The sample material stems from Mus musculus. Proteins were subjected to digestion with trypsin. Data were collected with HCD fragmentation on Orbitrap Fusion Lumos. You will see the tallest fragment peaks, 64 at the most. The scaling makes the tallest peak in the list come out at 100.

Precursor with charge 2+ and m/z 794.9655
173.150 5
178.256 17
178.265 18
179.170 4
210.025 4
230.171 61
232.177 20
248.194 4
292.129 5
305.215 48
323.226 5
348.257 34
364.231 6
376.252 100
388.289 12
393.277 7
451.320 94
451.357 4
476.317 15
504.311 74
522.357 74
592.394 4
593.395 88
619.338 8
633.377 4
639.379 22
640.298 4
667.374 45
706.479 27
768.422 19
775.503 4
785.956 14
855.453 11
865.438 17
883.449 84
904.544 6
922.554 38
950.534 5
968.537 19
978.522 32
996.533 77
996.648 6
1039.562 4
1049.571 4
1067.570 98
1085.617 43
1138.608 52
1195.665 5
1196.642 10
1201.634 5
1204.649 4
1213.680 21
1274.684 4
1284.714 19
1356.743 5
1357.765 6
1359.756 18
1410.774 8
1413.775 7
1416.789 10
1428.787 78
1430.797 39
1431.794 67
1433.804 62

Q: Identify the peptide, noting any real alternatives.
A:
1. [TMTpro]-AQYESLAAK[TMTpro] (confidence 99%)

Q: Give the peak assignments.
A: 451.320 = y1 +K[TMTpro], 522.357 = y2 +A, 593.395 = y3 +A, 706.479 = y4 +L, 922.554 = y6 +ES, 1085.617 = y7 +Y, 1213.680 = y8 +Q, 376.252 = b1 +[TMTpro]-A, 504.311 = b2 +Q, 667.374 = b3 +Y, 883.449 = b5 +ES, 996.533 = b6 +L, 1067.570 = b7 +A, 1138.608 = b8 +A, 775.503 = y5-H2O, 904.544 = y6-H2O, 1195.665 = y8-H2O, 1196.642 = y8-NH3, 865.438 = b5-H2O, 978.522 = b6-H2O, 348.257 = a1, 476.317 = a2, 639.379 = a3, 855.453 = a5, 968.537 = a6, 785.956 = precursor-H2O²⁺, 292.129 = int QY, 305.215 = whole tag

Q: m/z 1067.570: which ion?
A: m/z 1067.570 is identified as b7, representing the first 7 residues (AQYESLA), charge 1+.

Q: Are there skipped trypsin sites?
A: The peptide contains none.

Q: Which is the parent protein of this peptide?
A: Alpha-internexin (Ina, P46660), residues 270 to 278.